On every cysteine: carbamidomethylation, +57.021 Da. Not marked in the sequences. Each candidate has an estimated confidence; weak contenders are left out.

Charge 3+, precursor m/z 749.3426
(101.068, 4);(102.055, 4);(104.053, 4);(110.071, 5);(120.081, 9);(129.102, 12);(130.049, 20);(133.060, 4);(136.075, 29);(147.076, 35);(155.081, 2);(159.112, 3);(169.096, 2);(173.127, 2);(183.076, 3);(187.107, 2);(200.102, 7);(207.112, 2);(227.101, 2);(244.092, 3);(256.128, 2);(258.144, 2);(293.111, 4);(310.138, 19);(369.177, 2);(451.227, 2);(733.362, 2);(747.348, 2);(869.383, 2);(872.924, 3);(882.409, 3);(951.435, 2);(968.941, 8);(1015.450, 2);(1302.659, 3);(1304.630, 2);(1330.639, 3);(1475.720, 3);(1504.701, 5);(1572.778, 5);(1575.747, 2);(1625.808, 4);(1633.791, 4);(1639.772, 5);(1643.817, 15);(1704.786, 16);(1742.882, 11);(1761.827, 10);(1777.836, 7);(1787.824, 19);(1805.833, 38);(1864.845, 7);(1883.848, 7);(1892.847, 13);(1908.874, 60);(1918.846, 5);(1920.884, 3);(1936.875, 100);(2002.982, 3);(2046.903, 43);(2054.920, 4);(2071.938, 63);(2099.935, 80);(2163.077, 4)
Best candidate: AQYEDIANRSRAEAETMYQ
ID confidence: 0.99
Also possible: none
Monoisotopic mass: 2245.0070 Da
Bonds covered: 10 of 18
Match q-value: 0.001
Species: Mus musculus
Observed mass: 2245.006 Da
Residues whose order the peaks leave open: A1-Q2, E4-D5, I6-R11, A12-E13
Assignments:
  102.055 immonium E
  104.053 immonium M
  130.049 y_1-NH3
  136.075 immonium Y
  147.076 y_1
  183.076 b_2-NH3
  200.102 b_2
  293.111 y_2-NH3
  310.138 y_2
  968.941 b_17(2+)
  1015.450 y_17-NH3(2+)
  1304.630 b_11
  1504.701 b_13
  1575.747 b_14
  1639.772 y_14
  1704.786 b_15
  1777.836 a_16
  1787.824 b_16-H2O
  1805.833 b_16
  1883.848 y_16
  1908.874 a_17
  1918.846 b_17-H2O
  1936.875 b_17
  2046.903 y_17
  2071.938 a_18
  2099.935 b_18

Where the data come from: Organism of origin: Mus musculus. The peptides were measured without protease digestion. Note that the instrument was Q Exactive.